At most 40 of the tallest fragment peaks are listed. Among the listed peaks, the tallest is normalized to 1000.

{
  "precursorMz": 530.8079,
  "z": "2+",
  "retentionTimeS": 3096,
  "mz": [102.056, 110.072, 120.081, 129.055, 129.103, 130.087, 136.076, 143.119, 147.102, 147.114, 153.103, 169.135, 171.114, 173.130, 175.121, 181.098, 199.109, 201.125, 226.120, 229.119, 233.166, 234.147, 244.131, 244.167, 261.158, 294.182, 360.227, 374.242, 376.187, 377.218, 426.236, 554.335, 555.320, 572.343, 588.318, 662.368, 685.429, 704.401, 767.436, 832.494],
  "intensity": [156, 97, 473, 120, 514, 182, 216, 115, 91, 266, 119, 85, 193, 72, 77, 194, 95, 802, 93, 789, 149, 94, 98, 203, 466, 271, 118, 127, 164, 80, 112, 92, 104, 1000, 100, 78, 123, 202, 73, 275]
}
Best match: VEFLPTLNK
ID confidence: very high, 99%
Modifications: none; Elemental formula: C50H81N11O14; Error: +4.5 ppm; Backbone bonds with an ion: 6 of 8; Source protein: Lysine--tRNA ligase, mitochondrial (MSK1, P32048); Taxon: Saccharomyces cerevisiae; Precursor neutral mass: 1059.601 Da
Assignments:
imm. E 102.06
imm. F 120.08
y1-H2O 129.10
y1-NH3 130.09
y1 147.11
int PT-CO 171.11
int PT-H2O 181.10
int PT 199.11
a2 201.13
b2 229.12
y2-NH3 244.13
y2 261.16
y3 374.24
b3 376.19
int PTLN 426.24
y5-H2O 554.34
y5-NH3 555.32
y5 572.34
y6 685.43
y7 832.49

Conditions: The sample comes from Saccharomyces cerevisiae. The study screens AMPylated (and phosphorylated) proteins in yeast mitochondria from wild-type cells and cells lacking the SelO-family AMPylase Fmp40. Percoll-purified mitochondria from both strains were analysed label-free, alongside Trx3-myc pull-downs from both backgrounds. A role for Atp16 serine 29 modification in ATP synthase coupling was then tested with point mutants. Experimental condition: material: mitochondria; genotype: fmp40 deletion; method: Orbitrap Exploris 480, DDA positive mode. Proteins were proteolysed with trypsin. Fragmentation by HCD.